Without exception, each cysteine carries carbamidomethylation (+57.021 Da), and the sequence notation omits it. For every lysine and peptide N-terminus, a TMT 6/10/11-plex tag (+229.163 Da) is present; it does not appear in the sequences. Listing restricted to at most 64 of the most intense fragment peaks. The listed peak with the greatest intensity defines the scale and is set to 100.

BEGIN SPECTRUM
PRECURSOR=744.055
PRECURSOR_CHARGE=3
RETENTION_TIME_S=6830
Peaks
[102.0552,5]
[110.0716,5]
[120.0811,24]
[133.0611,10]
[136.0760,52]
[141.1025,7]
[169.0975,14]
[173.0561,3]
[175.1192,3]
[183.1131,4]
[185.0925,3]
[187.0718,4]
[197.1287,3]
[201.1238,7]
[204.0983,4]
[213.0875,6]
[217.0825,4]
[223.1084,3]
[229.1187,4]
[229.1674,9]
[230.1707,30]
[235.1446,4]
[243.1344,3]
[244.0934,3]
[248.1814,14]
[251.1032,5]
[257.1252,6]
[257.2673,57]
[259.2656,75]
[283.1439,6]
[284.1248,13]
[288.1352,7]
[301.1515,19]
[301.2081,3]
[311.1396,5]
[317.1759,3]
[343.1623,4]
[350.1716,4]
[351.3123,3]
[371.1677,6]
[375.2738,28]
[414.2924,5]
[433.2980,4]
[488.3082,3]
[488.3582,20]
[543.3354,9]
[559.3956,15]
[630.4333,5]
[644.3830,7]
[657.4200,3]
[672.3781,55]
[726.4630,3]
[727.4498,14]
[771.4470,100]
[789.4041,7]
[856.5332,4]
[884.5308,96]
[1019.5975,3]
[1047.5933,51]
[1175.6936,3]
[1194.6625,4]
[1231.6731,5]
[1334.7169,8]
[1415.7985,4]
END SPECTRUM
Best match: ALEEVIYFASYVVTDPAN
Certainty: very strong
Formula: C101[13C]4H157N20[15N]O32
Explained intensity: 65%
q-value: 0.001
Species: Bacillus subtilis
Precursor neutral mass: 2229.143 Da
Residues the ladder does not order: A9-D15
Ion assignments: b5+ (771.4470), b6+ (884.5308), b4+ (672.3781), immonium Y (136.0760), b7+ (1047.5933), intact tag (230.1707), immonium F (120.0811), y3+ (301.1515), PA internal (169.0975), y3-NH3+ (284.1248), y1+ (133.0611), b3+ (543.3354), b10-H2O+ (1334.7169), VT internal (201.1238), PA-CO internal (141.1025), a4+ (644.3830), YF-CO internal (283.1439), DP internal (213.0875), b2+ (414.2924), SY internal (251.1032), immonium E (102.0552), YF internal (311.1396), TD internal (217.0825), EV internal (229.1187), VT-H2O internal (183.1131), SYV internal (350.1716), b8+ (1194.6625), y2+ (204.0983), a6+ (856.5332), y2-NH3+ (187.0718), b1+ (301.2081), SY-CO internal (223.1084), a7+ (1019.5975), DP-CO internal (185.0925), LE internal (243.1344)

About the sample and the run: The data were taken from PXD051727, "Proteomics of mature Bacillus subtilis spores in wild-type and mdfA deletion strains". The sample originates from Bacillus subtilis PY79. Experimental condition: strain: PY79; material: mature spores; extract: high pH reversed-phase peptide fraction; fraction: 4. For digestion, trypsin was used. The instrument used was Orbitrap Fusion.